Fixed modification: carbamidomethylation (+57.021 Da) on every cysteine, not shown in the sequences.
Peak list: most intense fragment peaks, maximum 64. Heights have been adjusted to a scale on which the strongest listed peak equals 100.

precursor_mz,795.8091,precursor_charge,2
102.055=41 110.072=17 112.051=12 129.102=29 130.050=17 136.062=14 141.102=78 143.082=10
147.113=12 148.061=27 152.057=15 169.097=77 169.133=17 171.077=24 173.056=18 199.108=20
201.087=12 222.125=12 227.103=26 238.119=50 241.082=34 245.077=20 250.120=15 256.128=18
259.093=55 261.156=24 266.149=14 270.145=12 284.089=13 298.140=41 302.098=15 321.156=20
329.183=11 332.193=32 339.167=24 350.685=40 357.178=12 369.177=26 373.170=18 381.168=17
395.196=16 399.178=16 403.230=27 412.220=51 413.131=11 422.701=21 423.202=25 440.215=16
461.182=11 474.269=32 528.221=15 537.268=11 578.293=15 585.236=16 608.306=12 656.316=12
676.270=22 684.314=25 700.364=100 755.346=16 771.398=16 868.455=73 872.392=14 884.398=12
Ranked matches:
#1 NFHEGVAEEEGDEE [highly likely, 90%]
Mods: none
Elemental formula: C65H91N17O30
Calculated monoisotopic mass: 1589.6118 Da
Mass error: -5.1 ppm
Bond coverage: 7 of 13
Protein match: Sulfite reductase [NADPH] subunit beta (cys-4, Q7S8U6)
Position in protein: 1525-1538
Organism: Neurospora crassa
Observed mass: 1589.604 Da
Residues whose order the peaks leave open: N1-H3, E9-E13
Interpreted peaks: immonium E 102.055, immonium H 110.072, y1-H2O 130.050, y1 148.061, y2-H2O 259.093, b7-H2O²⁺ 369.177, b3-H2O 381.168, b3 399.178, b4 528.221, b5 585.236, a6 656.316, b6 684.314, b7 755.346, b8 884.398

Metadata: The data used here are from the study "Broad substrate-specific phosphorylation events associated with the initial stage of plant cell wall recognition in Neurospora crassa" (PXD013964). Material from Neurospora crassa was analysed. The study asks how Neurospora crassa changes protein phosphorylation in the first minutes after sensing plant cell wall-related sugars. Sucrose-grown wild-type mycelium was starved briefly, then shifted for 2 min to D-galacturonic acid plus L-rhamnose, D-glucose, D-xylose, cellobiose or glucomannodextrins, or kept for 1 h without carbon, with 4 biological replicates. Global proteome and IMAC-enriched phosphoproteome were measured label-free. Recorded for this sample: strain: FGSC 2489; genotype: wild type; medium: Vogel's salts, pre-grown on 2% sucrose; treatment: D-galacturonic acid + L-rhamnose; dose: 1 mM each; time: 2 minute; extract: IMAC phosphopeptide enrichment. The enzyme used for digestion was trypsin. Data were collected on Q Exactive.